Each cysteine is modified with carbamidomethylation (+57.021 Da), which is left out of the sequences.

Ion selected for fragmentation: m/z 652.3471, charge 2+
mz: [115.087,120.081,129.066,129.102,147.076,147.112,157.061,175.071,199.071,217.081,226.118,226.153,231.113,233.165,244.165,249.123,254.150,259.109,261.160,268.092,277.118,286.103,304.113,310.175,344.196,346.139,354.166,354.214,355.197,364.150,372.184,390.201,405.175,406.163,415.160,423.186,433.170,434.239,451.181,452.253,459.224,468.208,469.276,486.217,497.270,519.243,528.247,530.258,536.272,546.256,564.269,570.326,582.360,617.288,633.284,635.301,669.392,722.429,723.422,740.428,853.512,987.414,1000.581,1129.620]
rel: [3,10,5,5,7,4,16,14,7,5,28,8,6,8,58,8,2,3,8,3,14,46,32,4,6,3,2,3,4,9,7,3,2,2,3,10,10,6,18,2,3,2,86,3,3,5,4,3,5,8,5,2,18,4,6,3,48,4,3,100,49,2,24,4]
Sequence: SSEFLASLPQPK, probability 99%
Modified residues: none; Molecular formula: C59H94N14O19; Mass error: -1.8 ppm; Intensity explained: 89%; Neutral mass: 1302.680 Da; Residues whose order the peaks leave open: P9-Q10
Peaks accounted for: 147.112 is y(1); 244.165 is y(2); 469.276 is y(4); 582.360 is y(5); 669.392 is y(6); 740.428 is y(7); 853.512 is y(8); 1000.581 is y(9); 1129.620 is y(10); 175.071 is b(2); 304.113 is b(3); 451.181 is b(4); 564.269 is b(5); 635.301 is b(6); 129.102 is y(1)-H2O; 226.153 is y(2)-H2O; 354.214 is y(3)-H2O; 355.197 is y(3)-NH3; 452.253 is y(4)-NH3; 157.061 is b(2)-H2O; 286.103 is b(3)-H2O; 433.170 is b(4)-H2O; 546.256 is b(5)-H2O; 617.288 is b(6)-H2O; 147.076 is a(2); 423.186 is a(4); 536.272 is a(5); 199.071 is internal SE-H2O; 217.081 is internal SE; 226.118 is internal PQ; 233.165 is internal FL-CO; 249.123 is internal EF-CO; 259.109 is internal EF-H2O; 261.160 is internal FL; 277.118 is internal EF; 346.139 is internal SEF-H2O; 364.150 is internal SEF; 390.201 is internal EFL; 120.081 is Imm-F

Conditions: The biological material was derived from Homo sapiens. The data were collected using HCD fragmentation.